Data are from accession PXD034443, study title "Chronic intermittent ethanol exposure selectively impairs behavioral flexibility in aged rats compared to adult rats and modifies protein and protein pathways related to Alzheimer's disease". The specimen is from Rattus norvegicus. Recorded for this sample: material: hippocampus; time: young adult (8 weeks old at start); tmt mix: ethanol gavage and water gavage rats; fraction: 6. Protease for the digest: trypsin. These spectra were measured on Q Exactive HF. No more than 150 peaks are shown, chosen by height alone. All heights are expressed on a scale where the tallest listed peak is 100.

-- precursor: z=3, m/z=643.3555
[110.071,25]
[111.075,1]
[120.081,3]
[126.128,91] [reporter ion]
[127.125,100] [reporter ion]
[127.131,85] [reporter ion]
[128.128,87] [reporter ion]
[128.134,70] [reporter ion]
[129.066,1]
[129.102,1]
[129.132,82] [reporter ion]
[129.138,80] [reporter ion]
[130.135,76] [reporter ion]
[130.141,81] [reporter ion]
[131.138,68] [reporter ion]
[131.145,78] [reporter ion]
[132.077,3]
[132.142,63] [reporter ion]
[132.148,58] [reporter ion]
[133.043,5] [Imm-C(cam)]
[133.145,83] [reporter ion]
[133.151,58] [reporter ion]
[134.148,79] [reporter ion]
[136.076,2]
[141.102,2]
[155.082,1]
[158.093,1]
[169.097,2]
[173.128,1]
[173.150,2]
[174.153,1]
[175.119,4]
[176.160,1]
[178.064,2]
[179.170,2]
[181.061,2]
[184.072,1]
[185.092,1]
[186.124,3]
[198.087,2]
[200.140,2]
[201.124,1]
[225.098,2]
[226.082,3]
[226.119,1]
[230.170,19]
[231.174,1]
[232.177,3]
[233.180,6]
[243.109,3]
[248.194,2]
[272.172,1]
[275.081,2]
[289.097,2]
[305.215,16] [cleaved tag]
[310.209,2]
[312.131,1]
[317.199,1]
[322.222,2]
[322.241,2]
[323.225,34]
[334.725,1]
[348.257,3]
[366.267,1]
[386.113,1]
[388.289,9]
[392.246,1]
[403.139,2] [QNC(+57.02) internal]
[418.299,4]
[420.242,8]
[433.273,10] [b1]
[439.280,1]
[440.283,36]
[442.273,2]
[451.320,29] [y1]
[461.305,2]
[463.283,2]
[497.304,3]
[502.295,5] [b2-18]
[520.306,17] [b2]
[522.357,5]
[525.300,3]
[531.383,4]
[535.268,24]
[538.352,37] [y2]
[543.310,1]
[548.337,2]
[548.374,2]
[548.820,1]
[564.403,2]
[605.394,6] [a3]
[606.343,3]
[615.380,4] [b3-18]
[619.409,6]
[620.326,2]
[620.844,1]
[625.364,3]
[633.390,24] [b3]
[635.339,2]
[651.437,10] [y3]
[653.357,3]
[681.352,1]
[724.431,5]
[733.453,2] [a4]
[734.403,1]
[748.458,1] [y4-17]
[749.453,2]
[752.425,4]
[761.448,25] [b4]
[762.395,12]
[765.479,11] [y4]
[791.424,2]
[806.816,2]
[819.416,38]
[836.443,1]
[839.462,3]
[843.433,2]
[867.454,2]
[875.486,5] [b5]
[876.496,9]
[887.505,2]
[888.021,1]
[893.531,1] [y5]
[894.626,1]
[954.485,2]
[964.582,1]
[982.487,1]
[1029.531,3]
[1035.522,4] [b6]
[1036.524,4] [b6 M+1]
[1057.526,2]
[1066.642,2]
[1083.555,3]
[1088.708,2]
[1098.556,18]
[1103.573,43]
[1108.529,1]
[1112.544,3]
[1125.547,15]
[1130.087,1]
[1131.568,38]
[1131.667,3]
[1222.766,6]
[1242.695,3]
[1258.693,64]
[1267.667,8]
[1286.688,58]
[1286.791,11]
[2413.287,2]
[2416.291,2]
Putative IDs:
- (+304.21)-QSLQNC(+57.02)QNLSK(+304.21) | secure, 99%
Calculated mass: 1927.0442 Da
Error: +0.2 ppm
Matched intensity: 68%
Bond coverage: 10 of 10
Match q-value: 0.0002
Protein: Coiled coil domain containing 88A (Ccdc88a, A0ABK0LW68)
Position in protein: 519-529
Organism: Rattus norvegicus
Measured neutral mass: 1927.045 Da